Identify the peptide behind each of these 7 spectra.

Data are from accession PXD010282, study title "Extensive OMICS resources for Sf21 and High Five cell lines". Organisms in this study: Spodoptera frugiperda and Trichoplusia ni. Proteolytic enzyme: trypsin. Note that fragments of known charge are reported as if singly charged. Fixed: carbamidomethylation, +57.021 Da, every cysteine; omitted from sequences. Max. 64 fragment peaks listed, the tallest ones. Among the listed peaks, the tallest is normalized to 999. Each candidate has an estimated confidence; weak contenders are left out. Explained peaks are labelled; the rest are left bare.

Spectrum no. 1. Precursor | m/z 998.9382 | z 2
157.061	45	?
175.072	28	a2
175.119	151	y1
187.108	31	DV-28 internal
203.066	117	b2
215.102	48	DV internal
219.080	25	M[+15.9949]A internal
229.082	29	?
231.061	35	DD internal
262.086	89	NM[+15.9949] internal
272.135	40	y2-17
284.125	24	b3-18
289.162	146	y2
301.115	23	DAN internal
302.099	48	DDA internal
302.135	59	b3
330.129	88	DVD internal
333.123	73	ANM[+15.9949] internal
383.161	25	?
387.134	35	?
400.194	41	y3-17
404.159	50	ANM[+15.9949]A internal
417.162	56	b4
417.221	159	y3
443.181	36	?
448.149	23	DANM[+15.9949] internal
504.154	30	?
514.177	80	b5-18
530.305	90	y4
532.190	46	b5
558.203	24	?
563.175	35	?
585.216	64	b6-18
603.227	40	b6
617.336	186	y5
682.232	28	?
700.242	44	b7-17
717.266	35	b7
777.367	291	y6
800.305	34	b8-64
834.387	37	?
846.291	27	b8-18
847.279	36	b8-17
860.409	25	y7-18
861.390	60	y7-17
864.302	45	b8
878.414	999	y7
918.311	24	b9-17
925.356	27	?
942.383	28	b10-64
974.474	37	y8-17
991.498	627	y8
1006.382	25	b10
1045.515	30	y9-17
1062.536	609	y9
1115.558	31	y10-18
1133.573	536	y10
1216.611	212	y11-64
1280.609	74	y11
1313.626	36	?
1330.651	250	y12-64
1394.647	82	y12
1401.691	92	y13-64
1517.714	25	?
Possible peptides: {"SDVDDANM[+15.9949]AAITCSLQNR": 0.99}

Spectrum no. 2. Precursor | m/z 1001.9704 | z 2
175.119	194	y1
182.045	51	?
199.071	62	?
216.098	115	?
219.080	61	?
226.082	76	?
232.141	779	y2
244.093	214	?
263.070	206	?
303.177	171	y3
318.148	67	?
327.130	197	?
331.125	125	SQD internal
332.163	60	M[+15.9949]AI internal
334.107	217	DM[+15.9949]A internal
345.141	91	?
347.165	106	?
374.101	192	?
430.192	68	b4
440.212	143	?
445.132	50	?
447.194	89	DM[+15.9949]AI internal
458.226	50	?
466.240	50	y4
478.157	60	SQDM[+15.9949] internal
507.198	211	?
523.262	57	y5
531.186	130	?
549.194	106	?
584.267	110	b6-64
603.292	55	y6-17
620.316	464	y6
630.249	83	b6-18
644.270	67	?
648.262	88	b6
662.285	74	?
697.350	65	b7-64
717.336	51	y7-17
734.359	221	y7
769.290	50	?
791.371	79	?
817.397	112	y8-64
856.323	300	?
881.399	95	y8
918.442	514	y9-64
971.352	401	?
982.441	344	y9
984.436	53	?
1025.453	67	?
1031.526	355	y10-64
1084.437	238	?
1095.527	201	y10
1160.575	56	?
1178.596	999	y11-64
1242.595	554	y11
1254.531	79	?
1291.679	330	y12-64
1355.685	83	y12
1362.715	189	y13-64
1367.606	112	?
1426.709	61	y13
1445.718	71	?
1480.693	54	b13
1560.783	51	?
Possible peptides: {"VSQDM[+15.9949]AIFITM[+15.9949]NPGYAGR": 0.99}

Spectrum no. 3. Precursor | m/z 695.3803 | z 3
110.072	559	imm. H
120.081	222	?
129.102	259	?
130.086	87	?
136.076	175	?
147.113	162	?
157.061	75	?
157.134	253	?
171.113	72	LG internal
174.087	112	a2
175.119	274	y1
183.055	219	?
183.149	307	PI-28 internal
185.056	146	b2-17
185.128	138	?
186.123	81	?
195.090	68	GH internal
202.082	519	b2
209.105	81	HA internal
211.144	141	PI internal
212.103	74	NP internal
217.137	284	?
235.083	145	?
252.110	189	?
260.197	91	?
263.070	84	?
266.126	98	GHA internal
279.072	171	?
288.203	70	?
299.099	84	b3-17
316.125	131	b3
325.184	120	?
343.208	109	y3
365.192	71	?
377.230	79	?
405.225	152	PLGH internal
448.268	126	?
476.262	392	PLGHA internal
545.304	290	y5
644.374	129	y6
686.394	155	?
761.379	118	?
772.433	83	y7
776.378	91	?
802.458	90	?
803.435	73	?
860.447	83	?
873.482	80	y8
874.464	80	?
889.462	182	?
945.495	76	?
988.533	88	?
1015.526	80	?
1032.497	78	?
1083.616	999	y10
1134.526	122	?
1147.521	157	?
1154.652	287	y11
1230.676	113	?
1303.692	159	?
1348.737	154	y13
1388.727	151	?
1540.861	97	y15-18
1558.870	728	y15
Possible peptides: {"NSNPIPLGHAPLTQVTTPAR": 0.99}

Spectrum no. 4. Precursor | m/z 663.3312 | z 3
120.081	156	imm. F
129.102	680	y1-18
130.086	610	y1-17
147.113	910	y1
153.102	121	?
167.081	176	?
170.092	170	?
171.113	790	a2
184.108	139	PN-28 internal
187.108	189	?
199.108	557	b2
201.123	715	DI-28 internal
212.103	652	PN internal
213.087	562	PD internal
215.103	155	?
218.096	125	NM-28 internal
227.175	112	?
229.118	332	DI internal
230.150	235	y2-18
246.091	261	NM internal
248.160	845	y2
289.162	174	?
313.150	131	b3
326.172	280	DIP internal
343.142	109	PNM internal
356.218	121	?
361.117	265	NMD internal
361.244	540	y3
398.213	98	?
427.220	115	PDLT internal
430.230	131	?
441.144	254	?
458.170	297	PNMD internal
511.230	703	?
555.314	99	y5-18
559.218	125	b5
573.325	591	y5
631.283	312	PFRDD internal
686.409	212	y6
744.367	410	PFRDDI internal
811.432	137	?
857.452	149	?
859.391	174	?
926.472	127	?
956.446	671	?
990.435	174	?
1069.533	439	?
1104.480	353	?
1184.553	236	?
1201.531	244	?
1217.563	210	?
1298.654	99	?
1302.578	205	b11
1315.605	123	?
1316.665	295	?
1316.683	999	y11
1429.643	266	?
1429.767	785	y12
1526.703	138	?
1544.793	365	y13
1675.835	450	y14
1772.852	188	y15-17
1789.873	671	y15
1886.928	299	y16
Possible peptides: {"TPNMDIPFRDDIPDLTK": 0.99}

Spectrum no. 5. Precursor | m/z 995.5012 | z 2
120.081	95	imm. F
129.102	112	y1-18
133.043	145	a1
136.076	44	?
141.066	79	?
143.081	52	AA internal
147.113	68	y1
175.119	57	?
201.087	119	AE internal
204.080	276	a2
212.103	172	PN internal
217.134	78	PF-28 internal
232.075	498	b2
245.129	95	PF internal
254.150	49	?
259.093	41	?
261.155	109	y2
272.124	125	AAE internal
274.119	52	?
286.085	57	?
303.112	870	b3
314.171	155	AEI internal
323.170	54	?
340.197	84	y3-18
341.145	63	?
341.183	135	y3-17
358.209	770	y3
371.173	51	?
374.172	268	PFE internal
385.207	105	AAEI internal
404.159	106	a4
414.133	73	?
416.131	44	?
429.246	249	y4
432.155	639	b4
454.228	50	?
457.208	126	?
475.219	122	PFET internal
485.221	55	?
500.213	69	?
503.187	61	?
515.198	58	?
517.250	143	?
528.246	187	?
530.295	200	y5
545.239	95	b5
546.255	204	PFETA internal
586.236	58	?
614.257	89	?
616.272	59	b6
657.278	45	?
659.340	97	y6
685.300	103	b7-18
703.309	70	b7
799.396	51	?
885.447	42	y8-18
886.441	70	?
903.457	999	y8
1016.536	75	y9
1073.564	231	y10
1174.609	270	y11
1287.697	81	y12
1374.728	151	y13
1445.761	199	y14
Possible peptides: {"CAAEIASLTGIPFETAPNK": 0.85, "CAAEIASITGIPFETAPNK": 0.15}
Leucine and isoleucine cannot be told apart here.

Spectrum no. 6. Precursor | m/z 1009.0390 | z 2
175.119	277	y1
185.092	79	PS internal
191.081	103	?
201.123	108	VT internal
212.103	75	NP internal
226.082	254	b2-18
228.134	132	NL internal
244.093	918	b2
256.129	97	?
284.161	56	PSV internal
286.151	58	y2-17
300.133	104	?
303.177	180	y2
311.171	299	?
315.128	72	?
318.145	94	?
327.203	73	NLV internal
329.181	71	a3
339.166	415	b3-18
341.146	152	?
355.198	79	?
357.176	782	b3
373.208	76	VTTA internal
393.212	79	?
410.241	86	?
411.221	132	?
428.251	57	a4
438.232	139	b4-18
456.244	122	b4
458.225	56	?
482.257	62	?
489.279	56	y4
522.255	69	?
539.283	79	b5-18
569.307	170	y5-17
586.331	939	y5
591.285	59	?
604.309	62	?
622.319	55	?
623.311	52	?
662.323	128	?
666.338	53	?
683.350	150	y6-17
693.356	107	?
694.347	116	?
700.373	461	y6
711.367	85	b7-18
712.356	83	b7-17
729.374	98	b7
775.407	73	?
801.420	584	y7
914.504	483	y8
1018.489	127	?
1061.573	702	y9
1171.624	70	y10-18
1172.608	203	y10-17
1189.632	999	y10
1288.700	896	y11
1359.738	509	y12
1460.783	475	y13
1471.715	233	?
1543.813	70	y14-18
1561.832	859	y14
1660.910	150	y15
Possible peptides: {"ENLVTTAVQFLTNPSVQR": 0.99}
From protein: Peroxisomal membrane protein PEX14 (LOC118269224, A0A2H1VVV1)

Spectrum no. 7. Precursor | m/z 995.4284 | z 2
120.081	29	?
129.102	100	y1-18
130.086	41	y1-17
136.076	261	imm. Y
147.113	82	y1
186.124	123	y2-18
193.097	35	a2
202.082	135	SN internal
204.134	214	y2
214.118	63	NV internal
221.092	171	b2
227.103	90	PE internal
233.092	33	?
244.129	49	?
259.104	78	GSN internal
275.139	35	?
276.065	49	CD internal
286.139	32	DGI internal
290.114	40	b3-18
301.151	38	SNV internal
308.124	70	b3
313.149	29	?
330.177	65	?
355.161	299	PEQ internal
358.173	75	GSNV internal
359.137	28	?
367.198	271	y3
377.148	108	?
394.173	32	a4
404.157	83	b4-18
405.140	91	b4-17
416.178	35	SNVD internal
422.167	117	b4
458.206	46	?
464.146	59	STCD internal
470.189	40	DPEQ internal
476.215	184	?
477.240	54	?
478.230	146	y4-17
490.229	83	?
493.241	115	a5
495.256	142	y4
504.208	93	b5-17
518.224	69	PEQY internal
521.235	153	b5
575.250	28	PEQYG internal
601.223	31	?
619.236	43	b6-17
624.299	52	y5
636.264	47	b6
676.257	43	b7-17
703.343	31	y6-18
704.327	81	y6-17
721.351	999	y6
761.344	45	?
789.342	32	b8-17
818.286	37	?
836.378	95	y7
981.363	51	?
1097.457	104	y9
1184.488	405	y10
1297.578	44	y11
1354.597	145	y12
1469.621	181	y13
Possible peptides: {"YGSNVDGISTCDPEQYGK": 0.99}